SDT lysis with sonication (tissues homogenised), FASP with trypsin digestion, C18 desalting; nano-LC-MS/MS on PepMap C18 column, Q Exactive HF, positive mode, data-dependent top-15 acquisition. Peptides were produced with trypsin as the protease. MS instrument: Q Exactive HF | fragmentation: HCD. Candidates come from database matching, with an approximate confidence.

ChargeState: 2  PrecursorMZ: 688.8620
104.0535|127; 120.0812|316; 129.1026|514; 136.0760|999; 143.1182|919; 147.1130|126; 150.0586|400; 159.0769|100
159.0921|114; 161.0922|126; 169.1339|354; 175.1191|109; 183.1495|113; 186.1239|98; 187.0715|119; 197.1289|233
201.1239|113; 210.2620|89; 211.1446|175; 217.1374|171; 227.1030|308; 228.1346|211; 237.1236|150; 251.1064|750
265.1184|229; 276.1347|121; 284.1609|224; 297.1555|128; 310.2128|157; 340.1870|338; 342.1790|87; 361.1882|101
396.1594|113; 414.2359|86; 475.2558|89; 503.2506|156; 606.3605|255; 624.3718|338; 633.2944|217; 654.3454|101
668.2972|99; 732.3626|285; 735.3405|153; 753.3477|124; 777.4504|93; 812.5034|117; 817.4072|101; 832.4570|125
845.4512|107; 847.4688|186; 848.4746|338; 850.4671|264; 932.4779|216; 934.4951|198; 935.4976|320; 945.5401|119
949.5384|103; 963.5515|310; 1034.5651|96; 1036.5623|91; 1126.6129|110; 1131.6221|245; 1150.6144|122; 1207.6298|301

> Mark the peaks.
136.0760 = Imm-Y | 251.1064 = y2 | 150.0586 = y1 | 340.1870 = internal-PEL | 624.3718 = b6 | 963.5515 = b9 | 850.4671 = b8 | 606.3605 = b6-H2O | 310.2128 = internal-PIV | 503.2506 = internal-PELY | 735.3405 = y6-H2O | 297.1555 = b3-H2O | 104.0535 = Imm-M | 832.4570 = b8-H2O | 753.3477 = y6 | 187.0715 = b2 | 945.5401 = b9-H2O | 396.1594 = y3-H2O | 1126.6129 = b10 | 159.0769 = a2

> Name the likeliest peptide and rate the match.
- EGKPIVPELYTM (confidence 99%)